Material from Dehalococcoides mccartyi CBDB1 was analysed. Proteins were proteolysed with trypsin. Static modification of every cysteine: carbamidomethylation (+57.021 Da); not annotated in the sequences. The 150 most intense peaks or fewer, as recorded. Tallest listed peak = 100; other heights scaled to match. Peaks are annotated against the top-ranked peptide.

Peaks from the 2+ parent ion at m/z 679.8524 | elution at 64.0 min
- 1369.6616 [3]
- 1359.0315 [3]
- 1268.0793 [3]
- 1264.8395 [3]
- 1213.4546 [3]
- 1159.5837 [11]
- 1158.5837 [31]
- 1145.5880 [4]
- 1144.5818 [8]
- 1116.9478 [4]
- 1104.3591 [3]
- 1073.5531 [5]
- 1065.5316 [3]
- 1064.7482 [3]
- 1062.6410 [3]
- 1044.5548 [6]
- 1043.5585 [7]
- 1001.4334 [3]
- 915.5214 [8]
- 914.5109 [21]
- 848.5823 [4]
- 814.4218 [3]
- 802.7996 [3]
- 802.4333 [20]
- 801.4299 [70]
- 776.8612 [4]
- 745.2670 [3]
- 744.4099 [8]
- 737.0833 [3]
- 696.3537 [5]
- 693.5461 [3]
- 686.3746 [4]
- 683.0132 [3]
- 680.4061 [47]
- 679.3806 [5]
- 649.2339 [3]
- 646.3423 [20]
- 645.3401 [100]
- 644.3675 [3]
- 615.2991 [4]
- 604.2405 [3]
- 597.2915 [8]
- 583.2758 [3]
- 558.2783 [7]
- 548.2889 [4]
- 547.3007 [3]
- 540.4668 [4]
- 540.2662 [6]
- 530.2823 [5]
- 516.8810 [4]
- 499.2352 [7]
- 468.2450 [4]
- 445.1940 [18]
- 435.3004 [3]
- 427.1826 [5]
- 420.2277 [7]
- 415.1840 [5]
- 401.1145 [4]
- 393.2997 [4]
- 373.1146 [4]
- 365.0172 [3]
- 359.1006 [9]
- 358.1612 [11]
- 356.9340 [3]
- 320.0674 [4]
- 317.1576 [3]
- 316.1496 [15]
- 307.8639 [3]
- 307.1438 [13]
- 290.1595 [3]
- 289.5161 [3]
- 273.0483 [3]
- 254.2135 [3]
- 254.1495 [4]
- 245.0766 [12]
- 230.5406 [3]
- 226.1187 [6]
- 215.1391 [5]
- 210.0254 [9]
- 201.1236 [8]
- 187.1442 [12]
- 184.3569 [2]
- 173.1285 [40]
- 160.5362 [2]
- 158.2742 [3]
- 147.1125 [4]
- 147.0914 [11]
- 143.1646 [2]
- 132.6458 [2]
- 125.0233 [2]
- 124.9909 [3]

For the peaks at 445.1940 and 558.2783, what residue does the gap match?
For a gap of 113.0843, the match is leucine or isoleucine (L/I), with residue mass 113.0841.

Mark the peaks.
147.11 y1 +K | 307.14 y2 +C | 420.23 y3 +I | 548.29 y4 +Q | 645.34 y5 +P | 744.41 y6 +V | 801.43 y7 +G | 914.51 y8 +L | 1043.56 y9 +E | 1158.58 y10 +D | 201.12 b2 +SI | 316.15 b3 +D | 445.19 b4 +E | 558.28 b5 +L | 615.30 b6 +G | 427.18 b4-H2O | 540.27 b5-H2O | 597.29 b6-H2O | 696.35 b7-H2O | 173.13 a2 | 530.28 a5 | 226.12 int. PQ | 245.08 int. DE | 254.15 int. GVP | 358.16 int. IDE | 415.18 int. DELG | 499.24 int. PQIC | 646.34 y5 13C | 802.43 y7 13C | 915.52 y8 13C | 1044.55 y9 13C | 1159.58 y10 13C

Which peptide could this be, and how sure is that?
SIDELGVPQICK (confidence 0.99)